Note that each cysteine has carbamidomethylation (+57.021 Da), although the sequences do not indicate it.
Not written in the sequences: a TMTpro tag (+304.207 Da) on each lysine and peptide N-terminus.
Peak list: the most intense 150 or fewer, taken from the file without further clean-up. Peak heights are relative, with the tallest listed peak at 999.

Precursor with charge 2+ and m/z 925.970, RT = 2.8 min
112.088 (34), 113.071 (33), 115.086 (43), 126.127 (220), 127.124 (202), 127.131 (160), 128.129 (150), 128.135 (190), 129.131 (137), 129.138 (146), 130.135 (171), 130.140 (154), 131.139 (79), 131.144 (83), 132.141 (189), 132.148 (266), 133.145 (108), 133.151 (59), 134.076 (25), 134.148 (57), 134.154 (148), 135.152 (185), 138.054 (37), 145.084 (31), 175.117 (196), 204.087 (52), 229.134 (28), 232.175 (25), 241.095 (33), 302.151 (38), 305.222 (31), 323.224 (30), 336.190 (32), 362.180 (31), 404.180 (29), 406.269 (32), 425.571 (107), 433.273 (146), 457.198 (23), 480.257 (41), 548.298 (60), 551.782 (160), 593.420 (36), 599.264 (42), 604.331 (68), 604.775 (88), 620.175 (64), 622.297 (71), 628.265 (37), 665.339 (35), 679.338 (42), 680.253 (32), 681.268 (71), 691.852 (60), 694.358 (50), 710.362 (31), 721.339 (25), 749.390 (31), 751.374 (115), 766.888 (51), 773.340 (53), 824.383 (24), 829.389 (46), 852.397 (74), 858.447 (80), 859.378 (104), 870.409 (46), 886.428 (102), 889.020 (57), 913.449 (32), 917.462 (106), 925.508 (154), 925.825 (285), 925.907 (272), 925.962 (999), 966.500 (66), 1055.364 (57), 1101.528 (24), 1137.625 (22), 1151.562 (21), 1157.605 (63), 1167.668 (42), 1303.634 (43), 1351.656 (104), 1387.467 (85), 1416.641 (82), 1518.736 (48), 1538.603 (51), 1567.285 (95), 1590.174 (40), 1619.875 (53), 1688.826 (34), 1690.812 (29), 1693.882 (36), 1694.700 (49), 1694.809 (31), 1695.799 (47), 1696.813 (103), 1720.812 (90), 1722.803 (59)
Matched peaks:
ion	m/z
y1	175.117
y6	694.358
y7	751.374
y10^2+	551.782
y12	1303.634
b1	433.273
b2	548.298
b4	749.390
b5	886.428
b8	1157.605
b11^2+	766.888
y3-17	302.151
prec-17^2+	917.462
imm(R-17)	112.088
reporter	126.127
reporter	127.124
reporter	127.131
reporter	128.129
reporter	128.135
reporter	129.131
reporter	129.138
reporter	130.135
reporter	130.140
reporter	131.139
reporter	131.144
reporter	132.141
reporter	132.148
reporter	133.145
reporter	133.151
reporter	134.148
reporter	134.154
reporter	135.152
Suggested sequence: QDSNHTIGVEFGSR
P(correct): 0.99
Other possibilities: none close
Calculated monoisotopic mass: 1849.9243 Da | Source protein: Ras-related protein Rab-4B (RAB4B, P61018) | Taxon: Homo sapiens | Stretches of unproven order: S3-N4, T6-I7, V9-F11, G12-S13

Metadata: The sample was taken from Homo sapiens. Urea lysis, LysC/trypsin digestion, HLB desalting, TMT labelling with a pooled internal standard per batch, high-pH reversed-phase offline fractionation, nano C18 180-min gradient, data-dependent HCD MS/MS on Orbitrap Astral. Recorded for this sample: run type: fraction series; material: spinal cord tissue; extract: high-pH reversed-phase peptide fraction; fraction: 57. Protein cleavage by trypsin. Fragmentation: HCD; instrument: Orbitrap Astral.